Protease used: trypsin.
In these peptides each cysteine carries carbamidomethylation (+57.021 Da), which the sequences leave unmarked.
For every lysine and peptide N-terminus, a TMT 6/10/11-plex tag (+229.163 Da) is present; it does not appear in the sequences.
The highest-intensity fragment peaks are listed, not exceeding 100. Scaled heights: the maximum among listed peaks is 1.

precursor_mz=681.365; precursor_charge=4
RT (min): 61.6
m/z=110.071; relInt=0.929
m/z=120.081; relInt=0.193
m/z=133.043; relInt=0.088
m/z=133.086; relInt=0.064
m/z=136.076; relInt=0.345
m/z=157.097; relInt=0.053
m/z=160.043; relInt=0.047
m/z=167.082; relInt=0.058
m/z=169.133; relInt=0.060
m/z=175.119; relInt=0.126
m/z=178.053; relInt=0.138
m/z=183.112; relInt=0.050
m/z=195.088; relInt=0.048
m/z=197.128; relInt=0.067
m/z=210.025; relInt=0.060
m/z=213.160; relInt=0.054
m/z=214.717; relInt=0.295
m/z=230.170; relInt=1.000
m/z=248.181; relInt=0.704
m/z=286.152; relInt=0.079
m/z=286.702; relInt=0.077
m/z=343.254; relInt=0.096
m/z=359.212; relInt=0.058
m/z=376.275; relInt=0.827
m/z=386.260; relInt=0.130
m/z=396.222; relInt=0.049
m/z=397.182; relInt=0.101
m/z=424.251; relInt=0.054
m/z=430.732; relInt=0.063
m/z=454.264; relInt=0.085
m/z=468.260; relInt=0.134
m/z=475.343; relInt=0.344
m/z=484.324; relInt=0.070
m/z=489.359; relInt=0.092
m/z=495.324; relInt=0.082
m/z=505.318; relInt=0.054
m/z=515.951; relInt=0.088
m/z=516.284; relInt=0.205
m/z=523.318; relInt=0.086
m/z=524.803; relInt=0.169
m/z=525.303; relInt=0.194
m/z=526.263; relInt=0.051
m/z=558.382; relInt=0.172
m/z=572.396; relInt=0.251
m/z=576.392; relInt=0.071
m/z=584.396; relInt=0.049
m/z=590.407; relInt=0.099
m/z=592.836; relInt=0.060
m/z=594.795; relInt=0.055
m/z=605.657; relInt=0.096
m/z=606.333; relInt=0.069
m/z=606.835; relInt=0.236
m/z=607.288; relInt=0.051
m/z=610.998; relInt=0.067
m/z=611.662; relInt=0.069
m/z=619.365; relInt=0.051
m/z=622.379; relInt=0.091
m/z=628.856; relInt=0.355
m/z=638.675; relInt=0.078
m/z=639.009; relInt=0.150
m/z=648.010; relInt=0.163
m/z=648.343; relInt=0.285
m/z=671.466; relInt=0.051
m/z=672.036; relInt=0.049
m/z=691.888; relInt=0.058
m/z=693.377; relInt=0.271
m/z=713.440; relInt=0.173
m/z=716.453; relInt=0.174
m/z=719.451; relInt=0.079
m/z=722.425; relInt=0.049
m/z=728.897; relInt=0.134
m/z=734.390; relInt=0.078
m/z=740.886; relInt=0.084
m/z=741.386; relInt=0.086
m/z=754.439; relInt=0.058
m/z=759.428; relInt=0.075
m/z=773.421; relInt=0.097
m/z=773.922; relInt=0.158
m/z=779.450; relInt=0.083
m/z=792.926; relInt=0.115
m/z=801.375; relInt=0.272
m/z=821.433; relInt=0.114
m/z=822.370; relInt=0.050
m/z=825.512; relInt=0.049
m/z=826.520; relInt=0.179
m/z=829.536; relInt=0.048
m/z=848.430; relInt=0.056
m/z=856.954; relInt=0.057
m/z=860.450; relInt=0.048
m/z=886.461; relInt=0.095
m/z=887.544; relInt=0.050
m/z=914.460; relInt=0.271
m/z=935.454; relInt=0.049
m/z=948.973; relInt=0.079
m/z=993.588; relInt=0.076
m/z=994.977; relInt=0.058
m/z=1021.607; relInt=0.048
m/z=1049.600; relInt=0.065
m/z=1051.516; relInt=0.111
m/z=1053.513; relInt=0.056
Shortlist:
1) EAIRESLLDEAQGADCLM(+15.99)VK | 90%
Molecular formula: C109[13C]8H198N28[15N]2O39S2
Matched intensity: 29%
Cleavages seen: 11 of 19
Measured neutral mass: 2721.431 Da
Ion assignments:
Imm-C(cam) 133.043
whole tag 230.170
b1+ 359.212
y1+ 376.275
y2+ 475.343
y3-CH4SO+ 558.382
y3+ 622.379
b9++ 628.856
y4-CH4SO+ 671.466
b10++ 693.377
b11++ 728.897
b12++ 792.926
b13++ 821.433
b14++ 856.954
b15++ 914.460